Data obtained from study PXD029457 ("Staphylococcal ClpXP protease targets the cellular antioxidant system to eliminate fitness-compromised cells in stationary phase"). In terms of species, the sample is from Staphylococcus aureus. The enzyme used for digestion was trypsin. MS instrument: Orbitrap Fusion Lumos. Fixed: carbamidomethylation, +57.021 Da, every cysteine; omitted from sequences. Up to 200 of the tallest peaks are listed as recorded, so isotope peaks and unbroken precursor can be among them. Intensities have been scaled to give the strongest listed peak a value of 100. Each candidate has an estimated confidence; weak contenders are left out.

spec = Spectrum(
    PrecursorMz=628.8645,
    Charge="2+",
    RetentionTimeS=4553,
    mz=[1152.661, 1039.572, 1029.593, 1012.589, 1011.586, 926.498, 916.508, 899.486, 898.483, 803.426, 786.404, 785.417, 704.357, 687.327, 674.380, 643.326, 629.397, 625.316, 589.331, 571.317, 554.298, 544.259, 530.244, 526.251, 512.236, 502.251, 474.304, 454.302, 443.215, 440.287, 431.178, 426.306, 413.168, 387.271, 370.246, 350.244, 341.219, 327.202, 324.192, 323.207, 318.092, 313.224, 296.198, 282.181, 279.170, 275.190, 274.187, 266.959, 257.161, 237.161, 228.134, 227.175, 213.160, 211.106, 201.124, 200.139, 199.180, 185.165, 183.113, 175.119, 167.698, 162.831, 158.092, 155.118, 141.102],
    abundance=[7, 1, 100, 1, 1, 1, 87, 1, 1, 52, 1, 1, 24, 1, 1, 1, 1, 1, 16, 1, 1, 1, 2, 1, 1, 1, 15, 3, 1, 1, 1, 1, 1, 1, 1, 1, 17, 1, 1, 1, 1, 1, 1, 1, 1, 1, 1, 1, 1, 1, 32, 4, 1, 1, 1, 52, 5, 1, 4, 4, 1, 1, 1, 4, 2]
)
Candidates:
  NIILVDDSIVR	firm
PTMs: none; Mass error: +0.7 ppm; Explained intensity: 94%; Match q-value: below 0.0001; Protein match: Amidophosphoribosyltransferase (purF, P65831); Position in protein: 351-361; Observed mass: 1255.714 Da; Order not fixed by the main ion series: N1-I2
Interpreted peaks: 175.119 y1; 274.187 y2; 387.271 y3; 474.304 y4; 589.331 y5; 704.357 y6; 803.426 y7; 916.508 y8; 1029.593 y9; 228.134 b2; 341.219 b3; 454.302 b4; 158.092 y1-NH3; 257.161 y2-NH3; 370.246 y3-NH3; 571.317 y5-H2O; 687.327 y6-NH3; 785.417 y7-H2O; 786.404 y7-NH3; 1011.586 y9-H2O; 211.106 b2-NH3; 323.207 b3-H2O; 324.192 b3-NH3; 200.139 a2; 313.224 a3; 426.306 a4; 183.113 internal SI-H2O; 185.165 internal LV-CO; 199.180 internal II-CO; 201.124 internal SI; 213.160 internal LV; 227.175 internal II; 318.092 internal DDS; 431.178 internal DDSI; 443.215 internal LVDD; 275.190 y2 M+1; 1012.589 y9-H2O M+1